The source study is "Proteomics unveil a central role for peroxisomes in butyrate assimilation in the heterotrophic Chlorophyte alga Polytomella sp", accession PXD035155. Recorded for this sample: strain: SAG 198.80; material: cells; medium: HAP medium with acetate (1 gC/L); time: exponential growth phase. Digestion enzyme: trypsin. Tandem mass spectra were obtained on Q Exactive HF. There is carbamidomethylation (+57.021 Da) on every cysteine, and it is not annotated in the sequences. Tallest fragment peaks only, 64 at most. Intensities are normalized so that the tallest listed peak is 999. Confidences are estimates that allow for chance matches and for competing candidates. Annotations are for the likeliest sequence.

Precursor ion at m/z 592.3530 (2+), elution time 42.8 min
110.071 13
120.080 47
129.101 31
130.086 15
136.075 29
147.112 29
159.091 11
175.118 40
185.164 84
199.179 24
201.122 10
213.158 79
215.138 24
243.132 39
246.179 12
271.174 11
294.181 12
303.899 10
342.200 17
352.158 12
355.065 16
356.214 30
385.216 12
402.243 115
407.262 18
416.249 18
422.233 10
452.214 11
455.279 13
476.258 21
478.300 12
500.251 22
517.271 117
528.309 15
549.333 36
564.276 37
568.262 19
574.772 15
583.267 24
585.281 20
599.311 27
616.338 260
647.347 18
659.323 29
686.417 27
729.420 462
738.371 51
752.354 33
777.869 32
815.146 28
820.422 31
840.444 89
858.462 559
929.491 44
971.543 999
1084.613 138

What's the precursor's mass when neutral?
1182.691 Da, obtained as 2 × (m/z − 1.00728).

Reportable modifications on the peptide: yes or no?
None.

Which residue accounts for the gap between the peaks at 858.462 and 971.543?
Gap 113.081: leucine or isoleucine (L/I), residue mass 113.084.

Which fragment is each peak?
175.118: y_1 +R, 402.243: y_3 +NI, 517.271: y_4 +D, 616.338: y_5 +V, 729.420: y_6 +L, 858.462: y_7 +E, 971.543: y_8 +L, 213.158: b_2 +VL, 455.279: b_4 +LE, 271.174: y_2-NH3, 385.216: y_3-NH3, 599.311: y_5-NH3, 840.444: y_7-H2O, 185.164: a_2, 215.138: LE-CO internal, 243.132: LE internal, 342.200: ELV internal, 356.214: LLE internal

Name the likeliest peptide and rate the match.
1. VLLELVDNIR (confidence 99%)

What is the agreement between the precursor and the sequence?
A theoretical m/z of 592.3559 puts the error at -4.9 ppm.

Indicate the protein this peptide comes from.
Prefoldin subunit 3 (PPAR00522_LOCUS14648, A0A7S0YJW8, Polytomella parva), residues 29 to 38.

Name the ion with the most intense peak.
The signal at m/z 971.543 corresponds to y_8, namely the last 8 residues (LELVDNIR), charge 1+.